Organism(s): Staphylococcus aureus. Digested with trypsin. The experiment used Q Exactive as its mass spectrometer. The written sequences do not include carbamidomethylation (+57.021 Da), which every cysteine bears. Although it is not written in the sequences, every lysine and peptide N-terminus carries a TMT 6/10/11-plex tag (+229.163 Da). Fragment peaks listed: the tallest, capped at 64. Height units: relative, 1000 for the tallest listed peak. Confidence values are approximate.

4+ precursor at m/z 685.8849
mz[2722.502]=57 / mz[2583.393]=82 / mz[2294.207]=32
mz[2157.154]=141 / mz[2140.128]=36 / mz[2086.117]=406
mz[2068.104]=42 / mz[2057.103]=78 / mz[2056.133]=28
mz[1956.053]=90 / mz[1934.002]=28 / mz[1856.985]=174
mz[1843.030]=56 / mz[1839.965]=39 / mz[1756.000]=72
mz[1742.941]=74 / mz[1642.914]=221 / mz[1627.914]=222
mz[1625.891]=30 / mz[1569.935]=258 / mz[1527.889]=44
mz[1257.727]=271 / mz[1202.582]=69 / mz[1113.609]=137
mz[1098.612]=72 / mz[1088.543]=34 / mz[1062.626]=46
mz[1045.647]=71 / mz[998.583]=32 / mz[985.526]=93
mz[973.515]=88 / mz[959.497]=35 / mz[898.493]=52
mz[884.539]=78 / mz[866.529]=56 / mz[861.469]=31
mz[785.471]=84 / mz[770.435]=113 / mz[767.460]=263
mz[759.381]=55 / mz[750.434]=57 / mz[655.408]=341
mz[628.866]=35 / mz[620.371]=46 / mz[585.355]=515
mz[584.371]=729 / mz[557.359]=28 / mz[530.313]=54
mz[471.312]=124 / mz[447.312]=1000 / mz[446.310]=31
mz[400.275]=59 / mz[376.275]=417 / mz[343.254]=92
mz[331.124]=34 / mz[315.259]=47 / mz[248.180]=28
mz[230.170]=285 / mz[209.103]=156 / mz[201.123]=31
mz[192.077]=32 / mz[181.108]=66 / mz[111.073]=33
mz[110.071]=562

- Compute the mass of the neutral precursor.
  2739.510 Da, the result of (m/z minus 1.00728) times 4.

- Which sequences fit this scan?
  LGANVTVNDGKDLSQDAHAK (confidence 0.99)

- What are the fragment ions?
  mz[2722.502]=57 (none) / mz[2583.393]=82 (none) / mz[2294.207]=32 (b18+)
mz[2157.154]=141 (b17+) / mz[2140.128]=36 (b17-NH3+) / mz[2086.117]=406 (b16+)
mz[2068.104]=42 (b16-H2O+) / mz[2057.103]=78 (y15+) / mz[2056.133]=28 (none)
mz[1956.053]=90 (y14+) / mz[1934.002]=28 (none) / mz[1856.985]=174 (y13+)
mz[1843.030]=56 (b14+) / mz[1839.965]=39 (y13-NH3+) / mz[1756.000]=72 (b13+)
mz[1742.941]=74 (y12+) / mz[1642.914]=221 (b12+) / mz[1627.914]=222 (y11+)
mz[1625.891]=30 (b12-NH3+) / mz[1569.935]=258 (none) / mz[1527.889]=44 (b11+)
mz[1257.727]=271 (none) / mz[1202.582]=69 (none) / mz[1113.609]=137 (b9+)
mz[1098.612]=72 (y8+) / mz[1088.543]=34 (none) / mz[1062.626]=46 (none)
mz[1045.647]=71 (none) / mz[998.583]=32 (b8+) / mz[985.526]=93 (y7+)
mz[973.515]=88 (none) / mz[959.497]=35 (none) / mz[898.493]=52 (y6+)
mz[884.539]=78 (b7+) / mz[866.529]=56 (b7-H2O+) / mz[861.469]=31 (none)
mz[785.471]=84 (b6+) / mz[770.435]=113 (y5+) / mz[767.460]=263 (b6-H2O+)
mz[759.381]=55 (none) / mz[750.434]=57 (none) / mz[655.408]=341 (y4+)
mz[628.866]=35 (none) / mz[620.371]=46 (none) / mz[585.355]=515 (b4+)
mz[584.371]=729 (y3+) / mz[557.359]=28 (a4+) / mz[530.313]=54 (int(DGK))
mz[471.312]=124 (b3+) / mz[447.312]=1000 (y2+) / mz[446.310]=31 (none)
mz[400.275]=59 (b2+) / mz[376.275]=417 (y1+) / mz[343.254]=92 (b1+)
mz[331.124]=34 (int(SQD)) / mz[315.259]=47 (a1+) / mz[248.180]=28 (none)
mz[230.170]=285 (intact tag) / mz[209.103]=156 (int(AH)) / mz[201.123]=31 (int(VT))
mz[192.077]=32 (none) / mz[181.108]=66 (int(AH-CO)) / mz[111.073]=33 (H immonium 13C)
mz[110.071]=562 (H immonium)

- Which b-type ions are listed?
  b1, b2, b3, b4, b6, b7, b8, b9, b11, b12, b13, b14, b16, b17 and b18.

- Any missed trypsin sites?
  Yes: after K11 (1 in all).